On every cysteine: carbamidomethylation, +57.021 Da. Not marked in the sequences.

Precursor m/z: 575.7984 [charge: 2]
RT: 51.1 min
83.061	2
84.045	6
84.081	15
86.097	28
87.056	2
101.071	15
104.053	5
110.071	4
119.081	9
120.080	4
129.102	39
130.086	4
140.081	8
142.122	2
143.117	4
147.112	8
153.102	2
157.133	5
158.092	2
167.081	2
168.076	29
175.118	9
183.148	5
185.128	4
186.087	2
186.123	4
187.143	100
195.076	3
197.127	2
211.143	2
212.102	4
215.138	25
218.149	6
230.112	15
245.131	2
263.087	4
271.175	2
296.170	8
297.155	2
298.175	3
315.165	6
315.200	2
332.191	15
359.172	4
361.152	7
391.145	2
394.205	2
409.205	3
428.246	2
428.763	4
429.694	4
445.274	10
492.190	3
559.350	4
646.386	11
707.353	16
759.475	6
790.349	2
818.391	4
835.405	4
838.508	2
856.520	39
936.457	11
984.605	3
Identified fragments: 147.112 = y1 +K, 218.149 = y2 +A, 332.191 = y3 +N, 445.274 = y4 +L, 707.353 = y6 +MM, 835.405 = y7 +Q, 936.457 = y8 +T, 215.138 = b2 +TL, 129.102 = y1-H2O, 130.086 = y1-NH3, 315.165 = y3-NH3, 428.246 = y4-NH3, 818.391 = y7-NH3, 197.127 = b2-H2O, 298.175 = b3-H2O, 187.143 = a2, 158.092 = int NA-CO, 186.087 = int NA, 212.102 = int TQ-H2O, 230.112 = int TQ, 245.131 = int ML, 263.087 = int MM, 359.172 = int MLN, 361.152 = int TQM, 391.145 = int QMM, 492.190 = int TQMM, 84.045 = Q-NH3 immonium, 84.081 = K-NH3 immonium, 86.097 = L/I immonium, 87.056 = N immonium, 101.071 = Q immonium, 104.053 = M immonium
Interpretation: TLTQMMLNAK
Confidence: high, 99%
Could also be: none in contention
Modifications: none; Precursor error: -5.5 ppm; Explained intensity: 66%; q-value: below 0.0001; From protein: Lasso RiPP family leader peptide-containing protein (NITMOv2_2454, A0A0K2GE38); Protein positions: 31-40; Precursor neutral mass: 1149.582 Da

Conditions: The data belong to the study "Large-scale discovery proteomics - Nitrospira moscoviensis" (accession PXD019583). Organism of origin: Nitrospira moscoviensis. The protease used was trypsin. What were the spectra measured on? Q Exactive.